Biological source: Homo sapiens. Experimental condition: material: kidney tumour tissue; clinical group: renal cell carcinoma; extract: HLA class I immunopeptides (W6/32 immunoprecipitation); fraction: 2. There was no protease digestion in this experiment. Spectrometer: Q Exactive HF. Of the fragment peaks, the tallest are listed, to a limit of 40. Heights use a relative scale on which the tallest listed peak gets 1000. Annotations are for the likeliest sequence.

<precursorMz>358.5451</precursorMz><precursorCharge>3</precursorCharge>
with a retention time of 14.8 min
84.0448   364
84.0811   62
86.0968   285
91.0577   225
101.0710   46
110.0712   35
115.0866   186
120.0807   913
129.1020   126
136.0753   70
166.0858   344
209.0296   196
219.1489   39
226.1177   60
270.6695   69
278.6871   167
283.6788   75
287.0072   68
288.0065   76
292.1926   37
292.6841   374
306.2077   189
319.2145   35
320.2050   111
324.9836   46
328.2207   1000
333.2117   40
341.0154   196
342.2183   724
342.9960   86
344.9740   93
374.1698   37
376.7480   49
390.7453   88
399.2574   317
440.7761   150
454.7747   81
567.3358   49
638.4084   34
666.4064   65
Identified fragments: imm. Q-NH3 (84.0448) | imm. L/I (86.0968) | imm. Q (101.0710) | imm. F (120.0807) | y1 (166.0858) | PQ internal (226.1177) | b5-H2O++ (283.6788) | b5++ (292.6841) | b6-H2O++ (333.2117) | b6++ (342.2183) | y3-NH3 (374.1698) | b7++ (390.7453) | b8++ (454.7747) | b5-NH3 (567.3358) | b6-NH3 (666.4064)
Matches:
1. RRLGTVPQF [0.99]
Mods: none
Chemical formula: C48H80N16O12
Calculated monoisotopic mass: 1072.6142 Da
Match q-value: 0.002
Protein match: Basement membrane-specific heparan sulfate proteoglycan core protein (HSPG2, P98160)
Location: 187-195
Species: Homo sapiens